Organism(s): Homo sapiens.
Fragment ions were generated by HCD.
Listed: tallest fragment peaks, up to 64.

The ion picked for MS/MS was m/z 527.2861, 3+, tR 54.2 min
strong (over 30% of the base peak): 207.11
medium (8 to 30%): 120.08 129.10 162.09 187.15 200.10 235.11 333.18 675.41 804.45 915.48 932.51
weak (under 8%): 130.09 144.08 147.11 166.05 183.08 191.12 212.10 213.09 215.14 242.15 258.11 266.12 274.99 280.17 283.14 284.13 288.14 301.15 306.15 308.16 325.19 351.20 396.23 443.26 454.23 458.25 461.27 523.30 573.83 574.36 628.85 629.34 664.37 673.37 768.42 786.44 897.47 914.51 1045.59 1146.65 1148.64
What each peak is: y1 +K at 147.11, y3 +GE at 333.18, y4 +K at 461.27, y5 +L at 574.36, y6 +T at 675.41, y7 +E at 804.45, y8 +Q at 932.51, y9 +L at 1045.59, y9(2+) at 523.30, y10 +T at 1146.65, y10(2+) at 573.83, y12(2+) +AQ at 673.37, b2 +SF at 235.11, b3 +A at 306.15, y1-H2O at 129.10, y1-NH3 at 130.09, y4-H2O at 443.26, y7-H2O at 786.44, y8-H2O at 914.51, y8-NH3 at 915.48, y8-NH3(2+) at 458.25, y11-H2O(2+) at 628.85, y11-NH3(2+) at 629.34, y12-H2O(2+) at 664.37, b3-H2O at 288.14, a2 at 207.11, internal-TL-CO at 187.15, internal-AQ at 200.10, internal-TL at 215.14, internal-LQ at 242.15, internal-QE at 258.11, internal-AQT-H2O at 283.14, internal-AQT at 301.15, immonium F at 120.08
Likeliest peptide: SFAQTLQETLKGEK [99%]
Modified residues: none
Monoisotopic mass: 1578.8253 Da
Precursor mass error: +7.0 ppm
Matched intensity: 84%
Backbone bonds with an ion: 11 of 13
Protein match: Endonuclease/exonuclease/phosphatase family domain-containing protein 1 (EEPD1, Q7L9B9)
Position in protein: 428-441
Species: Homo sapiens